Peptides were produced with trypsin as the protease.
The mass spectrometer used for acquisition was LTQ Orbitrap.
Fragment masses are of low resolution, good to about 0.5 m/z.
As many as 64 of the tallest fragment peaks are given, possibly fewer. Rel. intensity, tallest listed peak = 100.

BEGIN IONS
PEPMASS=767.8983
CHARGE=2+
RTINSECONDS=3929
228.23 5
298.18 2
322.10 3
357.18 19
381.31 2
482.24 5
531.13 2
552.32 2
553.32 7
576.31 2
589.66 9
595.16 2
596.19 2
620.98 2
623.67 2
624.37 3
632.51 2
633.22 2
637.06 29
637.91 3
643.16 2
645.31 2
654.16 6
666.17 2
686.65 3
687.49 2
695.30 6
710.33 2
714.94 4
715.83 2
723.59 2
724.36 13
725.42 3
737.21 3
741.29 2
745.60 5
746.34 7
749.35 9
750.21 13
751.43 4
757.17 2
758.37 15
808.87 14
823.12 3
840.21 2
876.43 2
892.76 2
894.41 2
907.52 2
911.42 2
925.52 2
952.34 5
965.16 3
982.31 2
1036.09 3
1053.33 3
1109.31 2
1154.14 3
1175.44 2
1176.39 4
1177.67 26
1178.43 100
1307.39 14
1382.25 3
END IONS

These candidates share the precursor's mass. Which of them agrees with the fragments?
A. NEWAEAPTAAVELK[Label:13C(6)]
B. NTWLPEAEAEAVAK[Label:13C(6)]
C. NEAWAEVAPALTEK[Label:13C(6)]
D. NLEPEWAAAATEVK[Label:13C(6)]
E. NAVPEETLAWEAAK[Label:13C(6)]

The answer is D. The number of matched b and y ions is 3 for A, 3 for B, 2 for C, 18 for D and 3 for E.

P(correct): 0.99
Annotated peaks:
381.31	y3
482.24	y4
553.32	y5
624.37	y6
695.30	y7
952.34	y9
1178.43	y11
589.66	y11^2
1307.39	y12
228.23	b2
357.18	b3
1053.33	b10
749.35	y8-NH3
741.29	a6